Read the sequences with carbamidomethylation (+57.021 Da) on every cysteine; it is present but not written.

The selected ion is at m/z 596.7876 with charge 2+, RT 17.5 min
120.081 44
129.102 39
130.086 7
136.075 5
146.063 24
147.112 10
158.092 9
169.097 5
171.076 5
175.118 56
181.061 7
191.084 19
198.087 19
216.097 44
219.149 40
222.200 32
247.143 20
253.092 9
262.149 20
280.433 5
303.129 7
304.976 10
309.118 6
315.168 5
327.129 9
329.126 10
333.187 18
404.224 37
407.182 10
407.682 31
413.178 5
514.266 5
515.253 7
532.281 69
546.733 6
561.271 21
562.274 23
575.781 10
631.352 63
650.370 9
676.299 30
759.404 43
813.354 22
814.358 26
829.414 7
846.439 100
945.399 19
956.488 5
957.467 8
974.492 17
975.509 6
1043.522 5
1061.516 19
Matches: {"MSQSQVQAASR": "99%"}
PTMs: none | Formula: C46H81N17O18S | Theoretical neutral mass: 1191.5666 Da | Explained intensity: 54% | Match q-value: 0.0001 | From protein: Chromobox protein homolog 2 (Cbx2, P30658) | Protein positions: 263-273 | Species: Mus musculus | Order taken from the database: none
Ion assignments: 846.439 y8, 532.281 y5, 631.352 y6, 175.118 y1, 216.097 internal SQ, 759.404 y7, 404.224 y4, 262.149 y2, 191.084 a2, 198.087 internal SQ-H2O, 1061.516 y10, 333.187 y3, 974.492 y9, 329.126 b3-H2O, 158.092 y1-NH3, 957.467 y9-NH3, 515.253 y5-NH3, 303.129 internal SQS, 829.414 y8-NH3, 514.266 y5-H2O, 1043.522 y10-H2O, 956.488 y9-H2O

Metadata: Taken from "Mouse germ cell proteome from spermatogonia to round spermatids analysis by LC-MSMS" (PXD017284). organism=Mus musculus. The sample: material: male germ cells; fraction: fraction 2. Protease: trypsin. MS instrument: Q Exactive HF | fragmentation: HCD.